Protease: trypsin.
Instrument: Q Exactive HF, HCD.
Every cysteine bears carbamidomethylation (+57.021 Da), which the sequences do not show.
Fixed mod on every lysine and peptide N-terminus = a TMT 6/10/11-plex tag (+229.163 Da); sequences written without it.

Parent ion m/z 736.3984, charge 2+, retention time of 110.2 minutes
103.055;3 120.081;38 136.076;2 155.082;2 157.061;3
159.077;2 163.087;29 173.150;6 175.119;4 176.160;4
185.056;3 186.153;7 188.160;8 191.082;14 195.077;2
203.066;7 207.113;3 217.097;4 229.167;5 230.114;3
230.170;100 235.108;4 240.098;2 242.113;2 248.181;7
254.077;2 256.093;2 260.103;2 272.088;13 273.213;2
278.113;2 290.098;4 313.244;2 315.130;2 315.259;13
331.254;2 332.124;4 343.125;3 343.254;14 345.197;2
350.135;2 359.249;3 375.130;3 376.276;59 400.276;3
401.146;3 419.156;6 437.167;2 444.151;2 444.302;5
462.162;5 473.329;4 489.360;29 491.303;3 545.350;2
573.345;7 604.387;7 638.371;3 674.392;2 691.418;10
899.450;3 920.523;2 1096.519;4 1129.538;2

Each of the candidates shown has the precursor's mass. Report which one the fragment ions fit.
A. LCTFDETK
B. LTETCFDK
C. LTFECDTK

B, namely LTETCFDK. The counts of b and y ions that match are 4 for A, 10 for B and 5 for C.

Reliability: very high
Annotated peaks:
F immonium 120.08
cleaved tag 230.17
a1 315.26
b1 343.25
y1-17 359.25
y1 376.28
b2 444.30
y2 491.30
a3 545.35
b3 573.35
y3 638.37
b4 674.39
y5 899.45
b7 1096.52
y7 1129.54